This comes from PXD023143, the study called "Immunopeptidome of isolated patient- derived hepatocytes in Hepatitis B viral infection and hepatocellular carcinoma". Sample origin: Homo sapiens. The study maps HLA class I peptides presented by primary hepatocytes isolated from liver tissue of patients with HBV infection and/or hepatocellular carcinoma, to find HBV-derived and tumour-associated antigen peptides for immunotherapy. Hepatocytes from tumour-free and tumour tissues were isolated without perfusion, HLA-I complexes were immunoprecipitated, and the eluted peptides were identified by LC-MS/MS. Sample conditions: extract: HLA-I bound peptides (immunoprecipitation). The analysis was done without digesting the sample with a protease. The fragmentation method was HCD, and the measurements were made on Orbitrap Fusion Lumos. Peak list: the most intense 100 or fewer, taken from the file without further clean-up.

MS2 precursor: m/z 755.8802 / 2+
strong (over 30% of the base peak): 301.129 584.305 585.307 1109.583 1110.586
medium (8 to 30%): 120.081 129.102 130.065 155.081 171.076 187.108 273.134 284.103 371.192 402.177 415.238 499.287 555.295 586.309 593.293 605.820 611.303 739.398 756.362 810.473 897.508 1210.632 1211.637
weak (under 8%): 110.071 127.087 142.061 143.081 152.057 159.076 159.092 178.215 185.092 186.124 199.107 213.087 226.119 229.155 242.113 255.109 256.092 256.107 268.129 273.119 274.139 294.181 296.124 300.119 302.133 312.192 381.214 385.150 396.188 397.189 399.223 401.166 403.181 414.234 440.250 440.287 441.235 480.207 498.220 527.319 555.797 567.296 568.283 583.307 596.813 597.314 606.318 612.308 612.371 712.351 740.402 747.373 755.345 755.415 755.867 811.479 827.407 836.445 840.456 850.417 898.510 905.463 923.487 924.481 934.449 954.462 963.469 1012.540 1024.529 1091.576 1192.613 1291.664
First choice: NWTPDSPTIKPSPA
Conf.: confident
Chemical formula: C68H103N17O22; Calculated mass: 1509.7464 Da; Precursor error: -0.3 ppm; Share of listed intensity explained: 58%; Cleavages seen: 9 of 13; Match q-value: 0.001; Protein: Thioredoxin-dependent peroxide reductase, mitochondrial (PRDX3, P30048); Protein positions: 232-245; Measured neutral mass: 1509.746 Da; Order not shown by the fragments: N1-W2, P7-T8, P11-S12, P13-A14
Explained peaks: 187.108 = y2; 371.192 = y4; 499.287 = y5; 612.371 = y6; 810.473 = y8; 897.508 = y9; 1012.540 = y10; 1109.583 = y11; 555.295 = y11(2+); 1210.632 = y12; 605.820 = y12(2+); 301.129 = b2; 402.177 = b3; 440.250 = y9-H2O(2+); 1091.576 = y11-H2O; 1192.613 = y12-H2O; 596.813 = y12-H2O(2+); 284.103 = b2-NH3; 385.150 = b3-NH3; 273.134 = a2; 747.373 = prec-NH3(2+); 185.092 = int SP; 199.107 = int TP; 213.087 = int PD; 294.181 = int PTI-H2O; 300.119 = int PDS; 312.192 = int PTI; 399.223 = int SPTI; 401.166 = int TPDS; 440.287 = int PTIK; 498.220 = int PDSPT; 611.303 = int PDSPTI; 159.092 = W immonium; 274.139 = a2 iso1; 302.133 = b2 iso1; 403.181 = b3 iso1; 555.797 = y11(2+) iso1; 597.314 = y12-H2O(2+) iso1; 606.318 = y12(2+) iso1; 612.308 = int PDSPTI iso1; 811.479 = y8 iso1; 898.510 = y9 iso1; 1110.586 = y11 iso1; 1211.637 = y12 iso1